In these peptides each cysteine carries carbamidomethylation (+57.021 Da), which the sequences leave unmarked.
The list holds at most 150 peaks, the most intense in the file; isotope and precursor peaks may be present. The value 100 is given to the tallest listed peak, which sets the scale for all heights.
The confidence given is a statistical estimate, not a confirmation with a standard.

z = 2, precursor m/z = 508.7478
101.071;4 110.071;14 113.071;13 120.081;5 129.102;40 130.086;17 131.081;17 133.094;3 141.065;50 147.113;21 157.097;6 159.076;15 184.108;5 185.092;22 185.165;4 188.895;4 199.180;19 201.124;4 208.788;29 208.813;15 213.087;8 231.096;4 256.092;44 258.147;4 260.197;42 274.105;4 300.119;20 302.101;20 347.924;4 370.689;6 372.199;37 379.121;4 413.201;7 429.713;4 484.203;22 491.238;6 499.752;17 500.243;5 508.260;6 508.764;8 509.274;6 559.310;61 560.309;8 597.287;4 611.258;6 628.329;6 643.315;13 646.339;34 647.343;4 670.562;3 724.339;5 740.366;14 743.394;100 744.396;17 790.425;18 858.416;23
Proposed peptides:
- GTDPSPSDIK (confidence 99%)
Mods: none; Chemical formula: C42H69N11O18; Matched intensity: 70%; Bonds covered: 6 of 9; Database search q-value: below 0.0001; Precursor neutral mass: 1015.481 Da
Marked peaks:
129.10  y1-H2O+
130.09  y1-NH3+
131.08  a2+
141.07  b2-H2O+
147.11  y1+
157.10  internal PS-CO
159.08  b2+
185.09  internal PS
213.09  internal DP
256.09  b3-H2O+
260.20  y2+
274.11  b3+
300.12  internal DPS
372.20  y7++
413.20  internal PSDI
429.71  y8++
484.20  internal PSPSD
559.31  y5+
560.31  y5+ M+1
597.29  internal PSPSDI
628.33  y6-H2O+
646.34  y6+
647.34  y6+ M+1
743.39  y7+
744.40  y7+ M+1
858.42  y8+

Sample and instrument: Experimental condition: organism: Liquorilactobacillus hordei; strain: TMW 1.1822; material: whole culture cells; treatment: none (single culture); time: 10 hour; medium: water kefir medium. Cleaved with trypsin. Which instrument and fragmentation? Q Exactive HF and HCD.